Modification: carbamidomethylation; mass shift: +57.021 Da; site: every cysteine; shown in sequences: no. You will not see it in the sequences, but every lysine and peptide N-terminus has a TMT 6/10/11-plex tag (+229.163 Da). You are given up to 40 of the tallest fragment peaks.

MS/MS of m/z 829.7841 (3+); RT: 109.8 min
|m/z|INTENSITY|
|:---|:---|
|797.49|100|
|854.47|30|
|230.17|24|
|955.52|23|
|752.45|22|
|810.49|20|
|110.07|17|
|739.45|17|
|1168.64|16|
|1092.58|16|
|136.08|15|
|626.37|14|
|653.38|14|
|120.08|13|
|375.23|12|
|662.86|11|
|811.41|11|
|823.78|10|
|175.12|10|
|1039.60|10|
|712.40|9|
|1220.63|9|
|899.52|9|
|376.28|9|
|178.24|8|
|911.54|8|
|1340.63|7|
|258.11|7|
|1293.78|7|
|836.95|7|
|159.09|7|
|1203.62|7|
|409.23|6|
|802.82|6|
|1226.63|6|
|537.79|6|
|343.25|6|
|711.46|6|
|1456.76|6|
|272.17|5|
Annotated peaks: 110.07 immonium H; 175.12 y1; 230.17 tag ion; 258.11 int. QE; 343.25 b1; 375.23 y3; 537.79 y10-H2O^2; 626.37 b4; 711.46 a5; 739.45 b5; 810.49 b6; 823.78 parent-H2O^3; 836.95 b14-H2O^2; 854.47 y8; 911.54 b7; 955.52 y9; 1039.60 b8; 1092.58 y10; 1168.64 b9; 1203.62 y11-NH3; 1220.63 y11
Leading candidate: LGPEIATQEVQHTGPPLDSLR
Est. probability: 99%
Modified residues: only the fixed ones
Formula: C106[13C]4H180N29[15N]O35
Monoisotopic mass: 2486.3332 Da
Mass error: -1.1 ppm
Explained intensity: 50%
Bonds covered: 13 of 20
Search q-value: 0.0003
Protein's organism: Felis catus
Neutral mass: 2486.330 Da
Stretches of unproven order: G2-E4, G14-D18, S19-L20

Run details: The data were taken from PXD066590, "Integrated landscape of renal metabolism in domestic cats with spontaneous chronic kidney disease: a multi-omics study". Taxonomy: Felis catus. The digest was prepared with trypsin. Data were collected on Orbitrap Fusion Lumos.